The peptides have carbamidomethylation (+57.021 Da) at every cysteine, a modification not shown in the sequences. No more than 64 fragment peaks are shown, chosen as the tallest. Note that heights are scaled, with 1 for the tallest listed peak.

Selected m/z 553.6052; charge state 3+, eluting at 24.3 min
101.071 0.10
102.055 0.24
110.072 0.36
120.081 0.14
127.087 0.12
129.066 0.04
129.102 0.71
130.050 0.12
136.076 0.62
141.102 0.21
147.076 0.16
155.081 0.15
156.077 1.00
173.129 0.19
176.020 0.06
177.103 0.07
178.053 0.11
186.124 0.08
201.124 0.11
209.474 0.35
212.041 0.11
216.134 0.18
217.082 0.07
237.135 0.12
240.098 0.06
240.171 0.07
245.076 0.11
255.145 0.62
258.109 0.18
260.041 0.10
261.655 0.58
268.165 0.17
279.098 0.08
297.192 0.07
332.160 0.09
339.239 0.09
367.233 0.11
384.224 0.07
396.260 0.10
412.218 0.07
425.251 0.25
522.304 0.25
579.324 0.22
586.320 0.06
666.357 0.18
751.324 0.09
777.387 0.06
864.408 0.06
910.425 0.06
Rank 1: ISKQEYDESGPGIVH
P(correct): 0.99
Formula: C72H111N19O26 | Calculated monoisotopic mass: 1657.7948 Da | Share of listed intensity explained: 69% | Neutral mass: 1657.794 Da | Cleavage: one end was not made by the enzyme | Order taken from the database: I1-S2, K3-E5, G12-I13
Annotation: immonium Q (101.071), immonium E (102.055), immonium H (110.072), int. GP-CO (127.087), immonium Y (136.076), int. GP (155.081), y1 (156.077), a2 (173.129), b2 (201.124), int. SK (216.134), int. ES (217.082), y2-H2O (237.135), int. QE-H2O (240.098), int. DE (245.076), y2 (255.145), int. QE (258.109), y5++ (261.655), int. PGI (268.165), int. YD (279.098), int. PGIV (367.233), y4 (425.251), y5 (522.304), y6 (579.324), b5 (586.320), y7 (666.357), y8-H2O (777.387), b7 (864.408), y9 (910.425)

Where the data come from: Source organism: Macrostomum lignano. Sample conditions: strain: DV1; material: adhesive footprints. Digestion protease: chymotrypsin. Fragmentation by HCD; spectra measured on Q Exactive.